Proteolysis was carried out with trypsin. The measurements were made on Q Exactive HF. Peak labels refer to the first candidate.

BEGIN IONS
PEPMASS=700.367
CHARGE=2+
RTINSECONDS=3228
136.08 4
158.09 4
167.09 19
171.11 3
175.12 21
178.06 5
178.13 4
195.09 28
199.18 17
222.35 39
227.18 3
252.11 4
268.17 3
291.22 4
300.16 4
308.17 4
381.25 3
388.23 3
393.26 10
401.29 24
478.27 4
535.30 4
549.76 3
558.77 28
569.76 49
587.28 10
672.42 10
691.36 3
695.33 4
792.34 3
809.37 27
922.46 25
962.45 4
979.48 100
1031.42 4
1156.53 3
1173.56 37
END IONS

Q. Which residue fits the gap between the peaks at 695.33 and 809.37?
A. The gap is 114.04, which matches asparagine (N), residue mass 114.04.

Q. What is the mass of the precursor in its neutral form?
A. The calculation (m/z − 1.00728) × 2 returns 1398.719 Da.

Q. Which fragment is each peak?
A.
ion	m/z
y1-NH3	158.09
int GH-CO	167.09
int IG	171.11
y1	175.12
int GH	195.09
a2	199.18
b2	227.18
int GHG	252.11
int IGH	308.17
y3	388.23
b5	478.27
y4	535.30
y9++	558.77
y10++	587.28
p-H2O++	691.36
y5	695.33
y6-NH3	792.34
y6	809.37
y7	922.46
y8-NH3	962.45
y8	979.48
y10-NH3	1156.53
y10	1173.56

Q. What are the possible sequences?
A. IIGHGINC(cam)FVNR, 0.99

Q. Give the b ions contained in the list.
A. b2 and b5.

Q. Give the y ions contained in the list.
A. y1, y3, y4, y5, y6, y7, y8, y9 and y10.

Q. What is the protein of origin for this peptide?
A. T-complex protein 1 subunit beta (KK1_022304, A0A151TNM7), residues 275 to 286.